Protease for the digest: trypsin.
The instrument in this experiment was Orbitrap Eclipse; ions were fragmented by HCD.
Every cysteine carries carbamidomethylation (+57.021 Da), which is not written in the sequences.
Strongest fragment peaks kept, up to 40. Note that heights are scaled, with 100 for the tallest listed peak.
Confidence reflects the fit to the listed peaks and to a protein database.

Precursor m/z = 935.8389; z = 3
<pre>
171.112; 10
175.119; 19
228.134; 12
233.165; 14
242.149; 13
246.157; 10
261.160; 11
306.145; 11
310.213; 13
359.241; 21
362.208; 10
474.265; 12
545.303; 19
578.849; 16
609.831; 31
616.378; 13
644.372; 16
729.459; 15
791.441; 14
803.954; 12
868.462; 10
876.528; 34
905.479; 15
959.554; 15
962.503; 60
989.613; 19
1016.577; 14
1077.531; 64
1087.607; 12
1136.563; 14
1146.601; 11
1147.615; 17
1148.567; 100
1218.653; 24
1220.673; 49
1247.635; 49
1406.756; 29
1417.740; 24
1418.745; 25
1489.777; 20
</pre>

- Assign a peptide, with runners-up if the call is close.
  IFTIEKNIGMAVAGLVADGNFVADIAR [0.99]

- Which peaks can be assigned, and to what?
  [(171.112, "int(IG)"), (175.119, "y_1"), (228.134, "int(NI)"), (233.165, "a_2"), (242.149, "int(AVA)"), (246.157, "y_2"), (261.160, "b_2"), (359.241, "y_3"), (362.208, "b_3"), (474.265, "y_4"), (545.303, "y_5"), (609.831, "b_11++"), (644.372, "y_6"), (791.441, "y_7"), (905.479, "y_8"), (959.554, "b_8"), (962.503, "y_9"), (1016.577, "b_9"), (1077.531, "y_10"), (1147.615, "b_10"), (1148.567, "y_11"), (1218.653, "b_11"), (1247.635, "y_12"), (1417.740, "y_14"), (1418.745, "y_14 isotope")]
Further peaks fit a co-eluting peptide: TGFCWACIFLTGGLLR (2+, m/z 936.47): b_3 306.145, y_6 616.378, y_7 729.459, y_8 876.528, y_9 989.613, y_11 1220.673, y_12 1406.756